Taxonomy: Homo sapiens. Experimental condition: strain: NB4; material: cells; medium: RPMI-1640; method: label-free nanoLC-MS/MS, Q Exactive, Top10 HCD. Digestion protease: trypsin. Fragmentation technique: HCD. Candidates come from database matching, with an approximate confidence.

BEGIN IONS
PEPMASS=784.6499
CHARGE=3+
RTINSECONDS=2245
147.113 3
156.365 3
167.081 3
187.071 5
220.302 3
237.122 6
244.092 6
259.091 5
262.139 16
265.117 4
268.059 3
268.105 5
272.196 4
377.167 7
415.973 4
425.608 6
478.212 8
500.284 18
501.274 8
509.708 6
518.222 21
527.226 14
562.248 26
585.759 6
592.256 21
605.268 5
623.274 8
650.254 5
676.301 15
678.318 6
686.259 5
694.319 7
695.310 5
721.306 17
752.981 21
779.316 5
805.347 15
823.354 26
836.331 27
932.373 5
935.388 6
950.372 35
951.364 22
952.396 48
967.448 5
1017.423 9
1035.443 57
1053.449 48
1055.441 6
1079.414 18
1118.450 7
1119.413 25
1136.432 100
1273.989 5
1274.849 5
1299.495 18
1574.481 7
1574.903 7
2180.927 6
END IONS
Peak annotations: 147.113 [y_1] | 187.071 [int(GE)] | 237.122 [int(TY-CO)] | 244.092 [int(EN)] | 259.091 [int(EE)] | 262.139 [y_2] | 265.117 [int(TY)] | 377.167 [y_3] | 478.212 [y_4] | 518.222 [b_9-H2O²⁺] | 527.226 [b_9²⁺] | 592.256 [y_5] | 605.268 [b_5-H2O] | 623.274 [b_5] | 650.254 [y_11²⁺] | 676.301 [b_6-H2O] | 694.319 [b_6] | 721.306 [y_6] | 805.347 [b_7-H2O] | 823.354 [b_7] | 836.331 [y_7] | 932.373 [y_8-H2O] | 935.388 [b_8-NH3] | 950.372 [y_8] | 952.396 [b_8] | 1035.443 [b_9-H2O] | 1053.449 [b_9] | 1079.414 [y_9] | 1119.413 [y_10-NH3] | 1136.432 [y_10] | 1299.495 [y_11]
Shortlist: {"ELEHNAEETYGENDENTDDK": "very strong"}
Monoisotopic mass: 2350.9309 Da
Matched intensity: 74%
Backbone bonds with an ion: 15 of 19
Source protein: Golgi integral membrane protein 4 (GOLIM4, O00461)
Measured neutral mass: 2350.928 Da
Order taken from the database: E1-N5